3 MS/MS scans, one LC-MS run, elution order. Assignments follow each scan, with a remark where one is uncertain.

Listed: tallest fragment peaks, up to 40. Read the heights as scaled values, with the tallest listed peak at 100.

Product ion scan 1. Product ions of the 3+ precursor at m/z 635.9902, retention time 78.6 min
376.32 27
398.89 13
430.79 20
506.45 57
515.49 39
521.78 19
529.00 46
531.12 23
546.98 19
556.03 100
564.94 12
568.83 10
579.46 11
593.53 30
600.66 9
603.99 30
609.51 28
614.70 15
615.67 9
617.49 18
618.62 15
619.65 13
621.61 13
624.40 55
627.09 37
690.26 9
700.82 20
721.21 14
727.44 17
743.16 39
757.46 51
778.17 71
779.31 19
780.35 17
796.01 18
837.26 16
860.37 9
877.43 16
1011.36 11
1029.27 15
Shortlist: {"(+229.16)-EILGTAQSVGC(+57.02)N(+0.98)VDGR": "likely"}
Peak annotations: b8-H2O^2+ at 506.45, b8^2+ at 515.49, y10^2+ at 546.98, b9-H2O^2+ at 556.03, b9^2+ at 564.94, b10^2+ at 593.53, y6 at 721.21, b5 at 743.16, y7 at 778.17, y7 isotope at 779.31, y8 at 877.43, b8 at 1029.27

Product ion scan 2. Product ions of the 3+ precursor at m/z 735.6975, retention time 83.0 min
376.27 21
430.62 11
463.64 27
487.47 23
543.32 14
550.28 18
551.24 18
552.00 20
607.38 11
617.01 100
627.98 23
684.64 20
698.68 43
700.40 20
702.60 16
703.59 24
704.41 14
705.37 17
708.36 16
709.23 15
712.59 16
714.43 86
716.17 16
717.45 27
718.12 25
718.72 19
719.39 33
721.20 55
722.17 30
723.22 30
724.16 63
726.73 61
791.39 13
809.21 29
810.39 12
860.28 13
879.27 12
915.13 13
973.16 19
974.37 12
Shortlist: {"(+229.16)-QGAENMIQMYSN(+0.98)GSSK(+229.16) picked at isotope +1": "probable"}
Calculated mass: 2203.0655 Da | Order not fixed by the main ion series: Q1-M6, I7-Q8, S11-G13
Peak annotations: y1 at 376.27, y3 at 550.28, b8^2+ at 551.24, y4 or y9-H2O^2+ at 607.38, b9^2+ at 617.01, b10^2+ at 698.68, y6 at 809.21, y6 isotope at 810.39, b6 at 860.28, b15^2+ or y15-H2O^2+ at 915.13

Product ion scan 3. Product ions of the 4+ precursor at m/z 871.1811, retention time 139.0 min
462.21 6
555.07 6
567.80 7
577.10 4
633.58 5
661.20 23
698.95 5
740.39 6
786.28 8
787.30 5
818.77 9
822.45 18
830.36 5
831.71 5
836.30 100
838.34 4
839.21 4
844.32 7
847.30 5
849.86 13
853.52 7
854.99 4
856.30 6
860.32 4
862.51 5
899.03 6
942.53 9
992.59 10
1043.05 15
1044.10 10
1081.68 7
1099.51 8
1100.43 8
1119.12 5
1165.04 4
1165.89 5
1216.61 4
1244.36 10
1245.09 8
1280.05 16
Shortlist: {"(+229.16)-QEEGLHAGTMLTTFTAQDPDRYMQQNIR picked at isotope +1": "probable"}
Calculated mass: 3479.6765 Da | Order not fixed by the main ion series: Q1-L5, G8-T9, T13-D18, P19-R28
Peak annotations: b6^2+ at 462.21, y10^2+ at 661.20, b11^2+ at 698.95, b5 at 786.28, b5 isotope at 787.30, y16^2+ at 992.59, y17^2+ at 1043.05, y18^2+ at 1099.51, y19^2+ at 1165.04, y21^2+ at 1244.36, y22^2+ at 1280.05

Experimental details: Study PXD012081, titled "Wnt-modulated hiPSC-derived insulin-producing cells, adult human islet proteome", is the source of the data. The sample was sourced from Homo sapiens. Conditions of this sample: run type: fraction series; material: hiPSC-derived pancreatic endocrine cells and adult pancreatic islets (mixed in TMT pool); extract: basic pH reversed-phase peptide fraction. Cleaved with trypsin. How were the spectra acquired? On Orbitrap Fusion, using CID. Expect fragment mass errors of up to 0.5 m/z.